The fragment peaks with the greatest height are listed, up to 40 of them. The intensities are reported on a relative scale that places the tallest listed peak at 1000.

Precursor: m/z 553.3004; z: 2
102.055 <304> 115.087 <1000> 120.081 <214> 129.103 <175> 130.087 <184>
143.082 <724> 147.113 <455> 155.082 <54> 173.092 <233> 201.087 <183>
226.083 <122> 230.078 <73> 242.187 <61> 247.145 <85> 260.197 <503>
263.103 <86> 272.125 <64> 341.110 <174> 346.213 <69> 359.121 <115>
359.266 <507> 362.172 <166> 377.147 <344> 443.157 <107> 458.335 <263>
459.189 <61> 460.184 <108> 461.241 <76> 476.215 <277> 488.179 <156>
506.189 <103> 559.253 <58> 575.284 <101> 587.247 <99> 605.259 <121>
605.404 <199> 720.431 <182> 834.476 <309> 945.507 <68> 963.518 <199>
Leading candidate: AAENDFVVLK (0.99)
Modifications: none
Formula: C50H80N12O16
Theoretical neutral mass: 1104.5815 Da
Precursor mass error: +4.3 ppm
Share of listed intensity explained: 88%
Cleavages seen: 8 of 9
Species: Homo sapiens
Residues the ladder does not order: none
Fragment matches:
102.055 <304>(Imm-E) 115.087 <1000>(a2) 120.081 <214>(Imm-F) 129.103 <175>(y1-H2O) 130.087 <184>(y1-NH3)
143.082 <724>(b2) 147.113 <455>(y1) 155.082 <54>(unknown) 173.092 <233>(int AE-CO) 201.087 <183>(int AE)
226.083 <122>(unknown) 230.078 <73>(int ND) 242.187 <61>(y2-H2O) 247.145 <85>(int FV) 260.197 <503>(y2)
263.103 <86>(int DF) 272.125 <64>(b3) 341.110 <174>(int END-H2O) 346.213 <69>(int FVV) 359.121 <115>(int END)
359.266 <507>(y3) 362.172 <166>(int DFV) 377.147 <344>(int NDF) 443.157 <107>(unknown) 458.335 <263>(y4)
459.189 <61>(unknown) 460.184 <108>(unknown) 461.241 <76>(int DFVV) 476.215 <277>(int NDFV) 488.179 <156>(unknown)
506.189 <103>(int ENDF) 559.253 <58>(unknown) 575.284 <101>(unknown) 587.247 <99>(unknown) 605.259 <121>(unknown)
605.404 <199>(y5) 720.431 <182>(y6) 834.476 <309>(y7) 945.507 <68>(y8-H2O) 963.518 <199>(y8)

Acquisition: Sample origin: Homo sapiens. Sample details: clinical group: histologically normal; time: adult; material: esophagus; extract: basic reversed-phase peptide fractionation; method: basic reversed-phase fractionation, LTQ Orbitrap Velos; fraction: 02. How were the ions fragmented? By HCD.